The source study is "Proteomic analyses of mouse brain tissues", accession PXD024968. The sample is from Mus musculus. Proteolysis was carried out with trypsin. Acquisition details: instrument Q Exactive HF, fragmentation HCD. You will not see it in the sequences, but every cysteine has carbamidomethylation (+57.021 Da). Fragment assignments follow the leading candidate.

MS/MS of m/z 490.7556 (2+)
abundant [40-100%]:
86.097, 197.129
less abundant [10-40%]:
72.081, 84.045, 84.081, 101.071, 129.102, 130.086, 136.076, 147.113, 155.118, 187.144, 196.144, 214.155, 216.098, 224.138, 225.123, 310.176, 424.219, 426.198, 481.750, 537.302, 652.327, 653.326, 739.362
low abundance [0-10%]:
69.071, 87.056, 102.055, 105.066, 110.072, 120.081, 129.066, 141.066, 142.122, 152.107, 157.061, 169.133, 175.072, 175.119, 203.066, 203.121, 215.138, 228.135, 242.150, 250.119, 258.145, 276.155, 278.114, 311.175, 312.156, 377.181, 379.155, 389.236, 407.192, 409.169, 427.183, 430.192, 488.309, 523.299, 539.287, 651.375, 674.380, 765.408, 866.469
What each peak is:
147.113 → y1
310.176 → y2
424.219 → y3
537.302 → y4
652.327 → y5
739.362 → y6
242.150 → b2
129.102 → y1-H2O
130.086 → y1-NH3
407.192 → y3-NH3
224.138 → b2-H2O
225.123 → b2-NH3
311.175 → b3-H2O
312.156 → b3-NH3
426.198 → b4-H2O
427.183 → b4-NH3
539.287 → b5-H2O
653.326 → b6-H2O
101.071 → a1
214.155 → a2
481.750 → precursor-H2O^2
175.072 → internal SD-CO
203.066 → internal SD
228.135 → internal LN
250.119 → internal NY-CO
278.114 → internal NY
430.192 → internal SDLN
84.045 → imm. Q-NH3
84.081 → imm. K-NH3
86.097 → imm. L/I
87.056 → imm. N
136.076 → imm. Y
Best hit: QLSDLNYK
Confidence: firm, 99%
PTMs: none; Calculated monoisotopic mass: 979.4975 Da; Precursor error: -0.8 ppm; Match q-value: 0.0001; Observed mass: 979.497 Da